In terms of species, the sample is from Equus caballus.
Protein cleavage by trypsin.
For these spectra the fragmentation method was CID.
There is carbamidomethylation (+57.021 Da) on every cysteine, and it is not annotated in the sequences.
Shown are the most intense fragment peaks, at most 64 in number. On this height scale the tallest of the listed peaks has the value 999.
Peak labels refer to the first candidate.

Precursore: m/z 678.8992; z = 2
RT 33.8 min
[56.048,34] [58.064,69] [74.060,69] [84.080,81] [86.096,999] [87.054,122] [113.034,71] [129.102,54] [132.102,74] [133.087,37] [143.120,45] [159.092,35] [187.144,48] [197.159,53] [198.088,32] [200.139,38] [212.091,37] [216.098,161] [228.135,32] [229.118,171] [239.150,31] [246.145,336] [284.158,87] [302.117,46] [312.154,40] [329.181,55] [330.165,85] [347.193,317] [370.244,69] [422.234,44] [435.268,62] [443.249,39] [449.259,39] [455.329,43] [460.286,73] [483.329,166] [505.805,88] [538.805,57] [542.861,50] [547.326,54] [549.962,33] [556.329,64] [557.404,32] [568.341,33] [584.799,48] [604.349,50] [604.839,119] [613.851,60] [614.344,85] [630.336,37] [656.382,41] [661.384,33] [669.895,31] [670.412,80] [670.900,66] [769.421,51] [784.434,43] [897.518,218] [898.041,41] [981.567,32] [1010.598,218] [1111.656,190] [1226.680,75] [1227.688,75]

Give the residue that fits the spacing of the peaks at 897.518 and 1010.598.
The observed gap, 113.080, agrees with the residue mass of leucine or isoleucine (L/I), 113.084.

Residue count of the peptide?
A total of 11 residues.

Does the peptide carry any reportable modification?
Modifications to report: none.

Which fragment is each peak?
- y1 +L, 132.102
- y2 +N, 246.145
- y3 +T, 347.193
- b3 +KQL, 370.244
- b4 +L, 483.329
- b6 +DW, 784.434
- b7 +L, 897.518
- b7^2+, 449.259
- b8 +L, 1010.598
- b8^2+, 505.805
- b9 +T, 1111.656
- b9^2+, 556.329
- y2-H2O, 228.135
- y2-NH3, 229.118
- y3-H2O, 329.181
- y3-NH3, 330.165
- y4-NH3, 443.249
- b2-H2O, 239.150
- b9-H2O^2+, 547.326
- b10-H2O^2+, 604.349
- b10-NH3^2+, 604.839
- prec-H2O^2+, 669.895
- int. TN-H2O, 198.088
- int. TN, 216.098
- immonium T, 74.060
- immonium K-NH3, 84.080
- immonium L/I, 86.096
- immonium N, 87.054
- immonium W, 159.092

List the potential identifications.
KQLLDWLLTNL (prob. 0.99)